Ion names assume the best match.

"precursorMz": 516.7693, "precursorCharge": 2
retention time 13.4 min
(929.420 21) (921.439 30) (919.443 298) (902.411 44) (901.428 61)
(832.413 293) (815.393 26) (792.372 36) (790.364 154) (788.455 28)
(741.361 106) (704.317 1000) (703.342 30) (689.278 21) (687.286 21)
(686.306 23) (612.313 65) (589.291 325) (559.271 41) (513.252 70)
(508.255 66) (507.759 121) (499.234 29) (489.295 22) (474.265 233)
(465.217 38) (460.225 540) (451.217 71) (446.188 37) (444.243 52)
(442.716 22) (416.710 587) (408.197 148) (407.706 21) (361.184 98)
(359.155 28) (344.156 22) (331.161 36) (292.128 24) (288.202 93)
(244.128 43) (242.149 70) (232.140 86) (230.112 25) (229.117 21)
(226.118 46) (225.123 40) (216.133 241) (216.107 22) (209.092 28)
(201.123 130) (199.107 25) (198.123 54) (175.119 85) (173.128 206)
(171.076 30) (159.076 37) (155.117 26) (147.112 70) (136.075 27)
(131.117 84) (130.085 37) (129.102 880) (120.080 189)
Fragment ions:
175.119,y1
361.184,y2
474.265,y3
589.291,y4
704.317,y5
832.413,y6
416.710,y6 2+
919.443,y7
460.225,y7 2+
201.123,b2
444.243,b4
559.271,b5
344.156,y2-NH3
686.306,y5-H2O
687.286,y5-NH3
815.393,y6-NH3
407.706,y6-H2O 2+
408.197,y6-NH3 2+
901.428,y7-H2O
902.411,y7-NH3
451.217,y7-H2O 2+
173.128,a2
507.759,precursor-H2O 2+
508.255,precursor-NH3 2+
198.123,int SK-H2O
216.133,int SK
229.117,int DI
244.128,int KD
331.161,int SKD
359.155,int KDD
446.188,int SKDD
Best candidate: LSKDDIE[+57.0215]R
Conf.: 0.75
Precursor neutral mass: 1031.524 Da

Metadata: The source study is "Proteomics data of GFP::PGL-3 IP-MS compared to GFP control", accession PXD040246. Sample from Caenorhabditis elegans. Recorded for this sample: material: embryos; treatment: heat stress (26 °C); extract: GFP-Trap immunoprecipitation. The proteins had been digested by trypsin. Fragment spectra were generated by HCD and measured on Orbitrap Exploris 480.